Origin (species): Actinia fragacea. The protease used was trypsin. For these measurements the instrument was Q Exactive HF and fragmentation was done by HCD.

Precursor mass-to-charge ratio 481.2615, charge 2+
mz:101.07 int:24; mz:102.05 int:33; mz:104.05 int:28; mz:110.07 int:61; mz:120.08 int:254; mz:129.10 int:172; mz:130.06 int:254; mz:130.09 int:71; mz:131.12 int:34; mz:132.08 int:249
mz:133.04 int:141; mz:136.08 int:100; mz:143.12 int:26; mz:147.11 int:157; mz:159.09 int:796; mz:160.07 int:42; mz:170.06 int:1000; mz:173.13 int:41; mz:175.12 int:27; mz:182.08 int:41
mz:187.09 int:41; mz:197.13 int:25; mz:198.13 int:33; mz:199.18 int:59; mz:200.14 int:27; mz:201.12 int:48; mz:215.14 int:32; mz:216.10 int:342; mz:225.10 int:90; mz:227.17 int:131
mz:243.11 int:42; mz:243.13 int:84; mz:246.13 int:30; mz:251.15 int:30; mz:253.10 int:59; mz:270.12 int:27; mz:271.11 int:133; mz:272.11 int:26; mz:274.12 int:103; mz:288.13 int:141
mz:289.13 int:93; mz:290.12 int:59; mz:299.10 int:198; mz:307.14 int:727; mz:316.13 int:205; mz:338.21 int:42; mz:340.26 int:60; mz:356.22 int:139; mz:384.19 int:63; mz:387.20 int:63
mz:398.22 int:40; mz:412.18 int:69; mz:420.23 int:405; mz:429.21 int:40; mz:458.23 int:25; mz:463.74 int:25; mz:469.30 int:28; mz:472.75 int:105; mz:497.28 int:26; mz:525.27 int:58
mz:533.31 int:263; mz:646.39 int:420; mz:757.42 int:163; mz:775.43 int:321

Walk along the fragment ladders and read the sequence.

Precursor neutral mass is 960.508 Da (m/z 481.2615, charge state 2+).

y ladder, read from the C-terminal end, beginning with water plus a proton (19.018):
y1 147.11: +128.09 = K
y2 307.14: +160.03 = C(+57.02)
y3 420.23: +113.09 = L/I
y4 533.31: +113.08 = L/I
y5 646.39: +113.08 = L/I
y6 775.43: +129.04 = E
Intact peptide (MH+) less the final y ion: 186.09 = W

Starting from a proton (1.007), the b series reads from the N-terminus:
b2 316.13: +315.12 = a gap that fits E + W (order open)
b3 429.21: +113.08 = L/I

Spectrum assigned to WELLLC[Carbamidomethyl]K (calc. 960.510 Da). The masses do not tell L from I, so that choice is not read from the ladders.

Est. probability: 0.99
What each peak is: 102.05 (Imm-E); 129.10 (y1-H2O); 130.09 (y1-NH3); 133.04 (Imm-C(cam)); 147.11 (y1); 159.09 (Imm-W); 199.18 (internal LL-CO); 215.14 (internal EL-CO); 227.17 (internal LL); 243.13 (internal EL); 246.13 (internal LC[Carbamidomethyl]-CO); 274.12 (internal LC[Carbamidomethyl]); 288.13 (a2); 289.13 (y2-H2O); 290.12 (y2-NH3); 307.14 (y2); 316.13 (b2); 338.21 (internal ELL-H2O); 340.26 (internal LLL); 356.22 (internal ELL); 387.20 (internal LLC[Carbamidomethyl]); 420.23 (y3); 429.21 (b3); 469.30 (internal ELLL); 472.75 (parent-NH3++); 533.31 (y4); 646.39 (y5); 757.42 (y6-H2O); 775.43 (y6)